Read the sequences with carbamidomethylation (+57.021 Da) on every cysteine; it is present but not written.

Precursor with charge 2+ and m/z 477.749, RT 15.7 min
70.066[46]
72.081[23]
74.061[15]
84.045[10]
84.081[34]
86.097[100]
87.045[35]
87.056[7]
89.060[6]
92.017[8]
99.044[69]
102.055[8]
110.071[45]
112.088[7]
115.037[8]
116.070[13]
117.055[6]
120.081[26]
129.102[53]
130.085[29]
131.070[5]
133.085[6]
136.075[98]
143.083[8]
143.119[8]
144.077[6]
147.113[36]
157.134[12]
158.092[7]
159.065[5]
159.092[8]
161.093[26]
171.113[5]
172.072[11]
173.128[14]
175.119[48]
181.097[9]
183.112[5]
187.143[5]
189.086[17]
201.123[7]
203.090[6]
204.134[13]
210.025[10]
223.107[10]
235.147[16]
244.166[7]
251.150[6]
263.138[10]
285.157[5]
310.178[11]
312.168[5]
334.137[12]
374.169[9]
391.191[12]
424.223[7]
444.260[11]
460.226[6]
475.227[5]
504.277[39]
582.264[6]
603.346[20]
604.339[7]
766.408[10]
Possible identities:
  TSYVLSER (0.99)
Formula: C41H67N11O15; Matched intensity: 40%; Protein: Alpha-mannosidase 2C1 (Man2c1, Q91W89); Neutral mass: 953.483 Da
Peak labels:
72.08  immonium V
74.06  a1
84.05  immonium E-H2O
86.10  immonium L/I
102.06  immonium E
112.09  immonium R-NH3
136.08  immonium Y
158.09  y1-NH3
161.09  a2
175.12  y1
189.09  b2
334.14  b3-H2O
374.17  y3-NH3
391.19  y3
504.28  y4
603.35  y5
766.41  y6

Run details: Biological source: Mus musculus. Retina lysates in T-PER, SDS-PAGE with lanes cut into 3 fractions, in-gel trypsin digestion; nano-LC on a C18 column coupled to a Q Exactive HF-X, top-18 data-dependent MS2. Recorded for this sample: strain: C57BL/6J; material: retina; extract: global proteome (no glycan enrichment). Digestion: trypsin. Fragmentation: HCD.